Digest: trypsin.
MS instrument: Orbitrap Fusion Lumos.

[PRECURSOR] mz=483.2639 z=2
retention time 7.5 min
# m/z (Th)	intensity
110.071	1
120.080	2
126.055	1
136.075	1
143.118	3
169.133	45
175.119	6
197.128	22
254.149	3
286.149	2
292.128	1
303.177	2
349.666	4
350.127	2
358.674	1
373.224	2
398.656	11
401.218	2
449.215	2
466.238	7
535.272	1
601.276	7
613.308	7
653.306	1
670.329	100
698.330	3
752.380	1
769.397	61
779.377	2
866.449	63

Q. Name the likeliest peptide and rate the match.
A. VPVGFYQR
Estimated confidence: 99%
Also possible: none

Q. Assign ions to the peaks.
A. 175.119 [y1]; 303.177 [y2]; 466.238 [y3]; 613.308 [y4]; 670.329 [y5]; 769.397 [y6]; 866.449 [y7]; 197.128 [b2]; 286.149 [y2-NH3]; 449.215 [y3-NH3]; 653.306 [y5-NH3]; 169.133 [a2]; 254.149 [internal-PVG]; 292.128 [internal-YQ]; 401.218 [internal-PVGF]; 120.080 [imm(F)]; 136.075 [imm(Y)]